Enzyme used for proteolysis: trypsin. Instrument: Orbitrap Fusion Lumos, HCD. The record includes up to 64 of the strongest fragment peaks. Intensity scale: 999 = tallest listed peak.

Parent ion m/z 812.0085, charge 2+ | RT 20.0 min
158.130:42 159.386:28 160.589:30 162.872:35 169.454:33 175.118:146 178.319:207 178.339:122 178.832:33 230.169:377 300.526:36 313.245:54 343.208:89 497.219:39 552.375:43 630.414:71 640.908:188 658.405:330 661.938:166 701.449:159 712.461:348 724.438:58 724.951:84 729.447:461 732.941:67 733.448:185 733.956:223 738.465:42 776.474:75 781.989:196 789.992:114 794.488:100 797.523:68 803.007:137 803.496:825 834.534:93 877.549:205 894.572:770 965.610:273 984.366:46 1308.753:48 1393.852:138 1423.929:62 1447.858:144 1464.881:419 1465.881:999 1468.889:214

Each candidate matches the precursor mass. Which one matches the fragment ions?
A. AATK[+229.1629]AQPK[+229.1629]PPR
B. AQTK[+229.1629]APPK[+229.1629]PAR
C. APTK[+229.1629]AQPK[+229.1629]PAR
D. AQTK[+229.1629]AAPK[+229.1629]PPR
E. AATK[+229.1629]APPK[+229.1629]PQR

B, namely AQTK[+229.1629]APPK[+229.1629]PAR. Matched b and y fragment ions: 2 for A, 12 for B, 5 for C, 9 for D and 2 for E.

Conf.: near certain, 99%
Explained peaks: 175.118: y1; 230.169: intact tag; 343.208: y3; 552.375: PPK[+229.1629] internal; 630.414: a4; 640.908: b8++; 658.405: b4; 661.938: y8++; 701.449: a5; 712.461: y9++; 724.951: b10++; 729.447: b5; 797.523: y5; 803.007: precursor-H2O++; 803.496: precursor-NH3++; 877.549: y6-NH3; 894.572: y6; 965.610: y7; 1423.929: y9